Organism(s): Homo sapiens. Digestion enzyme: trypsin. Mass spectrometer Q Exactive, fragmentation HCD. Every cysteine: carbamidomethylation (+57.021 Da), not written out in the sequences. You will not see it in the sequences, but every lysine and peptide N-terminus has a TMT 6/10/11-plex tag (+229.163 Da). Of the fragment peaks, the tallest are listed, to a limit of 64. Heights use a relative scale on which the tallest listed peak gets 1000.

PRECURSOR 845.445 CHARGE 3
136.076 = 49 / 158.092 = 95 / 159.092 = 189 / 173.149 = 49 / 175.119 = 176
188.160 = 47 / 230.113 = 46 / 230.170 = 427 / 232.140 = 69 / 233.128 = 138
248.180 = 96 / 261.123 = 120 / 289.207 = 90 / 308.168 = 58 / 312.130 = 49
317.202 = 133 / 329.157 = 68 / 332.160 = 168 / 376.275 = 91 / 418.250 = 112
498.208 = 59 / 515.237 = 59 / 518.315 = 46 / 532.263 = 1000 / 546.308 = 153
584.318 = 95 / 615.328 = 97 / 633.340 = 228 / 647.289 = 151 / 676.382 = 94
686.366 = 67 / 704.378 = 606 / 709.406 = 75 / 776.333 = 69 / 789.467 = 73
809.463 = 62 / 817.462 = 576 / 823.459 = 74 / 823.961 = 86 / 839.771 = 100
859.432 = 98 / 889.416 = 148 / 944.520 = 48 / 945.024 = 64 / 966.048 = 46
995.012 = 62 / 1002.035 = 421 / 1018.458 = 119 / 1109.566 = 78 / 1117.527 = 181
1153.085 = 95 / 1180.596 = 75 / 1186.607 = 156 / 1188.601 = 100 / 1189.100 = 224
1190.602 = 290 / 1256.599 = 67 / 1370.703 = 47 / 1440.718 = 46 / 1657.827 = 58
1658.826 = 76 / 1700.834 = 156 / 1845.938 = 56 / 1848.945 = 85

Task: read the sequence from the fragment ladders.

Precursor record: m/z 845.445 | charge 3+ | neutral mass 2533.313 Da.

Stepping through the y ions from the C-terminus, beginning from water plus a proton (19.018):
y1 175.119: +156.101 = R
y2 232.140: +57.021 = G
y4 532.263: +300.123 = a mass that would fit H + Y, or N + W
y5 647.289: +115.026 = D
y6 776.333: +129.044 = E
y7 889.416: +113.083 = L/I
y8 1018.458: +129.042 = E
y9 1117.527: +99.069 = V
Last y ion to MH+: 1416.79 = a stretch that the mass alone does not identify

From a start of one proton (1.007), the b ions read from the N-terminal end:
b1 317.202: +316.195 = S with the terminal +229.16
b2 418.250: +101.048 = T
b3 546.308: +128.058 = Q
b4 633.340: +87.032 = S
b5 704.378: +71.038 = A
b6 817.462: +113.084 = L/I

Joining the ladders at b 817.462 and y 1117.527: 600.34 = a stretch that the mass alone does not identify

Putting the steps together: STQSAL[gap 600.34]VELED[gap 300.123]GR. This is not a full sequence. Each L may be isoleucine.

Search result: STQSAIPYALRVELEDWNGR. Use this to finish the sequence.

PYALR weighs 600.338, for the gap of 600.34.
WN weighs 300.122, for the gap of 300.123.
Whole peptide: calculated 2533.313 Da, measured 2533.313.

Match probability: 0.99
Interpreted peaks:
mz,ion
175.119,y1
232.140,y2
532.263,y4
647.289,y5
776.333,y6
889.416,y7
1018.458,y8
1117.527,y9
859.432,y14^2
995.012,y17^2
1109.566,y19^2
317.202,b1
418.250,b2
546.308,b3
633.340,b4
704.378,b5
817.462,b6
709.406,b11^2
823.459,b13^2
944.520,b15^2
1002.035,b16^2
158.092,y1-NH3
329.157,y3-NH3
515.237,y4-NH3
1256.599,y10-NH3
1440.718,y12-NH3
1700.834,y14-NH3
615.328,b4-H2O
686.366,b5-H2O
289.207,a1
518.315,a3
676.382,a5
789.467,a6
839.771,precursor-NH3^3
230.113,internal TQ
233.128,internal PY-CO
261.123,internal PY
332.160,internal PYA
136.076,imm. Y
159.092,imm. W
230.170,tag ion
823.961,b13^2 iso1
945.024,b15^2 iso1